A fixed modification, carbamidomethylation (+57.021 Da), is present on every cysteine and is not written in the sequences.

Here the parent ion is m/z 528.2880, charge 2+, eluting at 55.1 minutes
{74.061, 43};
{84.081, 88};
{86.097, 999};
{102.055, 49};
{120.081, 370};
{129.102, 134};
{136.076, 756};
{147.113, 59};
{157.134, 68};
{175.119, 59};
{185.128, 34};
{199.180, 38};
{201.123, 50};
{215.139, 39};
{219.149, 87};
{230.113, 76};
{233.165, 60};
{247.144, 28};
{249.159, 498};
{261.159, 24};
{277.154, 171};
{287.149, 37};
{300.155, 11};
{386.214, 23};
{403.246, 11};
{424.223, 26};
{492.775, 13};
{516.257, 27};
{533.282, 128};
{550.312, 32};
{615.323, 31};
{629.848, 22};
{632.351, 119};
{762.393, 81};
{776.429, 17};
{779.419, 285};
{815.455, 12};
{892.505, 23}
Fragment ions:
- 230.113: y2 +PN
- 386.214: y3 +R
- 533.282: y4 +F
- 632.351: y5 +V
- 779.419: y6 +F
- 892.505: y7 +L
- 277.154: b2 +YL
- 424.223: b3 +F
- 516.257: y4-NH3
- 615.323: y5-NH3
- 762.393: y6-NH3
- 249.159: a2
- 219.149: int(FV-CO)
- 233.165: int(LF-CO)
- 247.144: int(FV)
- 261.159: int(LF)
- 403.246: int(VFR)
- 550.312: int(FVFR)
- 86.097: imm. L/I
- 120.081: imm. F
- 136.076: imm. Y
Match: YLFVFRPN (0.99)
Mods: none | Precursor error: +1.4 ppm | Backbone bonds with an ion: 6 of 7 | Residues whose order the peaks leave open: P7-N8

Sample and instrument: Species: Capra hircus. The sample: material: rumen fluid. enzyme=trypsin. Data were collected on Q Exactive HF.